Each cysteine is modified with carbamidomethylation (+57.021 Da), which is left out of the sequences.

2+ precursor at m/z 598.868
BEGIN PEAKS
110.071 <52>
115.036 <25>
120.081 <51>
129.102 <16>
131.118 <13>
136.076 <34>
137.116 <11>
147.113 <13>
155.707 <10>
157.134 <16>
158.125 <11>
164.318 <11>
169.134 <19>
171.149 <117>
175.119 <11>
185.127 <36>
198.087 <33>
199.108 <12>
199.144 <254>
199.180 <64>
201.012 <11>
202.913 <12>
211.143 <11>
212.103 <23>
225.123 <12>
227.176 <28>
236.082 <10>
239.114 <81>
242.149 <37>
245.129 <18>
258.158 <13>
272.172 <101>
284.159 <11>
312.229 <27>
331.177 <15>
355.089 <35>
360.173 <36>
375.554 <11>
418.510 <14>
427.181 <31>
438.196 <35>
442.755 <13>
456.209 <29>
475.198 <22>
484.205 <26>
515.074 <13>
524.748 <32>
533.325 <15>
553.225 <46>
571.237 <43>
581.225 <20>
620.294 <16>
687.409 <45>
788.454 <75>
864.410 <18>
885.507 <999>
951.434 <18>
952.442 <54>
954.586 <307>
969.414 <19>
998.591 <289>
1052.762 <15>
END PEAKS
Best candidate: VVLPTFILER[+10.0083] (prob. 0.99)
Monoisotopic mass: 1195.7204 Da
Explained intensity: 57%
Bond coverage: 5 of 9
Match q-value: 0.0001
From protein: Oxysterol-binding protein-related protein 9 (OSBPL9, Q96SU4)
Species: Homo sapiens
Precursor neutral mass: 1195.721 Da
Peak annotations:
y1 +R[+10.0083]: 185.127
y5: 687.409
y6 +T: 788.454
y7 +P: 885.507
y8 +L: 998.591
b2 +VV: 199.144
b3 +L: 312.229
a2: 171.149
internal PT: 199.108
internal IL-CO: 199.180
internal LP: 211.143
internal IL: 227.176
imm(F): 120.081

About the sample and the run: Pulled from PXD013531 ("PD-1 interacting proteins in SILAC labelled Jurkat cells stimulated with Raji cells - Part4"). Origin (species): Homo sapiens. Conditions of this sample: strain: Jurkat T cells with heavy-labelled Raji B cells; material: PD-1-OST affinity-purified complexes from cell lysate; extract: Strep-Tactin affinity purification. Proteins were digested with trypsin. Instrument | Orbitrap Fusion Lumos. Where isotope peaks gave a fragment's charge, it was converted to its singly charged m/z.